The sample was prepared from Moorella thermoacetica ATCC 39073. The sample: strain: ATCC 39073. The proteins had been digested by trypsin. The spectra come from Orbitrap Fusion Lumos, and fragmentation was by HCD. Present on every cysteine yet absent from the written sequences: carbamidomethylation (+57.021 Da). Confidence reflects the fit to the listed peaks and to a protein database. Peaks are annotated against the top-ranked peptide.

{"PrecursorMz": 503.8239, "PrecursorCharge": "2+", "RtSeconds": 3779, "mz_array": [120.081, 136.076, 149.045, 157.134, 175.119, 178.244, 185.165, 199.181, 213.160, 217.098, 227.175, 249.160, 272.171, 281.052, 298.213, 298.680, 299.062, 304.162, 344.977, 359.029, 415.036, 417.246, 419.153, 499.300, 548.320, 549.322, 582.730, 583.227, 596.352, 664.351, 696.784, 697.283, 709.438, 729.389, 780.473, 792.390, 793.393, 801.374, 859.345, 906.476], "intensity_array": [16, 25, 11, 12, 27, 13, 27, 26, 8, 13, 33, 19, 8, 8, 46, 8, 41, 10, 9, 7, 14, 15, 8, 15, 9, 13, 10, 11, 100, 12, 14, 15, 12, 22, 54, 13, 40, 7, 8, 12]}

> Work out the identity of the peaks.
175.119 -> y1; 199.181 -> a2; 227.175 -> b2; 298.213 -> b3; 298.680 -> y6(2+); 499.300 -> y5; 596.352 -> y6; 709.438 -> y7; 780.473 -> y8

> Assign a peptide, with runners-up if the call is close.
ILALPGPGIR (confident)

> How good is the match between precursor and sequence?
By calculation the m/z is 503.8240, which means an error of -0.3 ppm.

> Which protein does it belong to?
FeoA (Moth_1183, Q2RJ92), residues 14 to 23.